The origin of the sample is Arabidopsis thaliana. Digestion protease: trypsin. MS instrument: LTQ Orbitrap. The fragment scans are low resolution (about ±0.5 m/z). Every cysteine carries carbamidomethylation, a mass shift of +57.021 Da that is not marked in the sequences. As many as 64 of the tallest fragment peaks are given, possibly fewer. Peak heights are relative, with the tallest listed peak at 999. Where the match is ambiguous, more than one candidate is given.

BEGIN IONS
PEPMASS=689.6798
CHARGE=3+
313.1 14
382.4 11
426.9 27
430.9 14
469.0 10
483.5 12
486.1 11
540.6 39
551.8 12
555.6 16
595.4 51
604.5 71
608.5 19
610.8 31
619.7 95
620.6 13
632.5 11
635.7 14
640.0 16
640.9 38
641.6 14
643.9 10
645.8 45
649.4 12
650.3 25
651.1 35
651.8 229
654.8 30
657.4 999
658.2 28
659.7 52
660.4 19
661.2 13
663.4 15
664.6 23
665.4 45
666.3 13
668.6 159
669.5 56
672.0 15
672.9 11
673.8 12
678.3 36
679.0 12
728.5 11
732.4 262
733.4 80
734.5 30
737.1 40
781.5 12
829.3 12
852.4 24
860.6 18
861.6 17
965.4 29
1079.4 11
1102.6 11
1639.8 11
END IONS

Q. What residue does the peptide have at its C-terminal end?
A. R = arginine.

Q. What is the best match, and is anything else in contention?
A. RRS(+79.97)DSVAINQKPNAGFAR
Reliability: fairly high, 90%
Alternatives: RRSDS(+79.97)VAINQKPNAGFAR - very low, 10%

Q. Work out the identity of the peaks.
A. b7²⁺ 426.9; b9²⁺ 540.6; b10²⁺ 604.5; b11-H3PO4²⁺ 619.7; parent-H3PO4³⁺ 657.4; b5-NH3 665.4; b5-NH3 13C 666.3; b11²⁺ 668.6; y7 732.4; y7 13C 733.4; y14²⁺ 737.1; b7 852.4; b8 965.4

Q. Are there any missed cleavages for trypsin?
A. The number of missed sites is 2: after R1 and R2.